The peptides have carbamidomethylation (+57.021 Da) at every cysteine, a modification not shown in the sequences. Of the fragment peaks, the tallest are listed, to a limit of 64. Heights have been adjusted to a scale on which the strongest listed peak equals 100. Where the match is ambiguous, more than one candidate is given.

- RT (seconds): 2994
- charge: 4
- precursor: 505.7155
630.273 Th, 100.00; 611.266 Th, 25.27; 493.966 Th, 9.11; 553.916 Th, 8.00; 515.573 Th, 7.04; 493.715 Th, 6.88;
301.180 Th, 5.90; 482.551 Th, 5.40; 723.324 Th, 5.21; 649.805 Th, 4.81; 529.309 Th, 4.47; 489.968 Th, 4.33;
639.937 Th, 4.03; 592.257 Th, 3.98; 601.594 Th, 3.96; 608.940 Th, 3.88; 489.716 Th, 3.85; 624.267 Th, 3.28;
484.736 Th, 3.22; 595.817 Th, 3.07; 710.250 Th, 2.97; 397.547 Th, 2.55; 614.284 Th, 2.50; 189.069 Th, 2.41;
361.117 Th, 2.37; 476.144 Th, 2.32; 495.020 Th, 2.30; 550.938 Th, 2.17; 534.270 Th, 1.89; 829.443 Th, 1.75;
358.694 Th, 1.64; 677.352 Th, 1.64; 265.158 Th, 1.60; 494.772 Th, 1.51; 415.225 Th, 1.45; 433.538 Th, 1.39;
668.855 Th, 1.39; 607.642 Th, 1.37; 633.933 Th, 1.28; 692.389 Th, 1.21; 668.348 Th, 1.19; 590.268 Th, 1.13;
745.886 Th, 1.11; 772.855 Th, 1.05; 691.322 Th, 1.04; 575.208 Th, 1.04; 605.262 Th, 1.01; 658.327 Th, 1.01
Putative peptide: MGGDDVM(ox)ACVHDDNGRVR
Estimated probability: 99%
Modifications: oxidation on M7
Mass error: -1.4 ppm
Matched intensity: 75%
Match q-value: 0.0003
Source protein: DOMON domain-containing protein FRRS1L (Frrs1l, B1AXV0)
Organism: Mus musculus
Fragment matches: {"b2": 189.069, "y5++": 301.180, "y6++": 358.694, "b4": 361.117, "y11+++": 433.538, "b5": 476.144, "y12+++": 482.551, "y8++": 484.736, "p-CH4SO++++": 489.716, "p-CH4SO++++ iso1": 489.968, "y13+++": 515.573, "y9++": 534.270, "y14+++": 553.916, "b6": 575.208, "y15+++": 592.257, "y16+++": 611.266, "y10++": 614.284, "y17+++": 630.273, "y11++": 649.805, "y12-CH4SO++": 691.322, "b13++": 710.250, "y12++": 723.324, "y13++": 772.855}

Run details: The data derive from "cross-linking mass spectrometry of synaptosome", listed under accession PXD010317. The sample analysed here came from Mus musculus. The sample: run type: fraction series; strain: C57BL/6; material: hippocampus; extract: synaptosome fraction; treatment: DSSO cross-linking; fraction: SCX fraction 18. Cleaved with trypsin. Spectra from LTQ Orbitrap Elite, fragmentation method CID.